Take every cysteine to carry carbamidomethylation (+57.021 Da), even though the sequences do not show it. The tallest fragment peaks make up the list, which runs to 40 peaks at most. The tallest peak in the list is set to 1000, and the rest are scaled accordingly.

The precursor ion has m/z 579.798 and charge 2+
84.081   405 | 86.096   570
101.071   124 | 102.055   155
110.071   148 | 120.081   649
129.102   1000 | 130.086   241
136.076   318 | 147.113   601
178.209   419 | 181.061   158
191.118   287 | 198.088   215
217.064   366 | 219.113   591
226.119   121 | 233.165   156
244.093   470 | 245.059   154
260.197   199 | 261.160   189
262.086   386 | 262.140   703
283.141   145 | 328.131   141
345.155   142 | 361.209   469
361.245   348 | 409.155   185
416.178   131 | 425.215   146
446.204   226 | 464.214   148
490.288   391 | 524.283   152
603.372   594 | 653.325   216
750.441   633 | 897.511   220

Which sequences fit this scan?
M[Oxidation]NFFIETLK (prob. 0.99)

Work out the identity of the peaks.
84.081 is imm K-NH3 | 86.096 is imm L/I | 102.055 is imm E | 120.081 is imm F | 129.102 is y1-H2O+ | 130.086 is y1-NH3+ | 147.113 is y1+ | 198.088 is b2-CH4SO+ | 233.165 is int FI-CO | 245.059 is b2-NH3+ | 260.197 is y2+ | 261.160 is int FI | 262.086 is b2+ | 345.155 is b3-CH4SO+ | 361.245 is y3+ | 409.155 is b3+ | 490.288 is y4+ | 603.372 is y5+ | 750.441 is y6+ | 897.511 is y7+